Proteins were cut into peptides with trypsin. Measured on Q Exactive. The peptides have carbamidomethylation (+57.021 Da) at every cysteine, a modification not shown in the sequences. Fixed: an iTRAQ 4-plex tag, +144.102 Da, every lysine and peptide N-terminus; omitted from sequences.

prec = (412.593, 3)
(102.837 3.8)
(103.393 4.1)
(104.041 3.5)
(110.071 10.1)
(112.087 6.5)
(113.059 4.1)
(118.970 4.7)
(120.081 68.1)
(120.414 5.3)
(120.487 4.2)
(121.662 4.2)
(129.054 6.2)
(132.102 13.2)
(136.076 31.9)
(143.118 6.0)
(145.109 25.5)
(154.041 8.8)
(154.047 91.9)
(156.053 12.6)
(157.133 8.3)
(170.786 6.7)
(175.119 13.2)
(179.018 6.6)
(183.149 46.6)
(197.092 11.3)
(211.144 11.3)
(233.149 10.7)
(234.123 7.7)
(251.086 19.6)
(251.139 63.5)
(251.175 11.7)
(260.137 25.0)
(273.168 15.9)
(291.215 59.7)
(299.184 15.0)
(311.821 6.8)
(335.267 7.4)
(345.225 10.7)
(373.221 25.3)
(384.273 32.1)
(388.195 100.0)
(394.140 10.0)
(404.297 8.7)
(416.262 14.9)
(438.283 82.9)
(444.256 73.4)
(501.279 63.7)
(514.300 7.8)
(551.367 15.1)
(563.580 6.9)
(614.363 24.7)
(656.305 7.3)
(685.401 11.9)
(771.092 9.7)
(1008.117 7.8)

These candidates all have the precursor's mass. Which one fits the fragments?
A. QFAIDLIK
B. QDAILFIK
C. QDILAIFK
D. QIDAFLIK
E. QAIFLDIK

C.

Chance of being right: 99%
Fragment annotation: 291.215 = y1 +K; 438.283 = y2 +F; 551.367 = y3 +I; 273.168 = b1 +Q; 388.195 = b2 +D; 501.279 = b3 +I; 614.363 = b4 +L; 685.401 = b5 +A; 120.081 = immonium F; 145.109 = cleaved tag